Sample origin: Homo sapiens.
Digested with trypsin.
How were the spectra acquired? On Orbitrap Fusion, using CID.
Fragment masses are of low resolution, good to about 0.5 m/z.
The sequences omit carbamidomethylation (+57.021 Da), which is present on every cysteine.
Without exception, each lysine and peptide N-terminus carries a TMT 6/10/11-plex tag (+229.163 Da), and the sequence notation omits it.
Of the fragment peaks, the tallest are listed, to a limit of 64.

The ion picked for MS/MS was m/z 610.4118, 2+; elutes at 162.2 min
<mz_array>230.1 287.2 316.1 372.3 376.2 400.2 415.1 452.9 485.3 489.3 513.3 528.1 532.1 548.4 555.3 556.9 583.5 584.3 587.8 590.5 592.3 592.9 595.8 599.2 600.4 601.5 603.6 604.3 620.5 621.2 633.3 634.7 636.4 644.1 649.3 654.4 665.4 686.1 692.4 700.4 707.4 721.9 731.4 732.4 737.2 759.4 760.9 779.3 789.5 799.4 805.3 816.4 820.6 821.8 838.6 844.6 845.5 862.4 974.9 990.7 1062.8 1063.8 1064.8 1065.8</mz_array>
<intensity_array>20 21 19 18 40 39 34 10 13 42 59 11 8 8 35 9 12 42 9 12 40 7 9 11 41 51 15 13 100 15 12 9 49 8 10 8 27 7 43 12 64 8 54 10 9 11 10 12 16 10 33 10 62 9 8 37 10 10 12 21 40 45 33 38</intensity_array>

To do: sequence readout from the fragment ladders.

A precursor at m/z 610.4118 with charge 2+ means a neutral mass of 1218.809 Da.

Take water plus a proton (19.018) as the start and read the y series from the C-terminus:
y1 376.2: +357.2 = K(+229.16)
y2 489.3: +113.1 = L/I
y3 636.4: +147.1 = F
y4 707.4: +71.0 = A
y5 820.6: +113.2 = L/I
Step from the final y ion to the whole peptide (MH+): 399.2 = a gap that could be A + V, or G + L/I, after taking off the terminal +229.16

The b-ion series, read from the N-terminus, with a start of 1.007 (one proton):
b1 287.2: +286.2 = G with the terminal +229.16
b2 400.2: +113.0 = L/I
b3 513.3: +113.1 = L/I
b4 584.3: +71.0 = A
b5 731.4: +147.1 = F
b6 844.6: +113.2 = L/I
Step from the last b ion to MH+ less water: 357.2 = K(+229.16)

The spectrum matches GLLAFLK, whose calculated mass is 1218.811 Da. Telling L from I takes more than these masses.

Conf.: 99%
Ions assigned: b1 (287.2), a2 (372.3), y1 (376.2), b2 (400.2), a3 (485.3), y2 (489.3), b3 (513.3), b4 (584.3), parent-H2O^2 (601.5), y3 (636.4), y4 (707.4), b5 (731.4), b5+i (732.4), y5 (820.6), b6 (844.6), b6+i (845.5)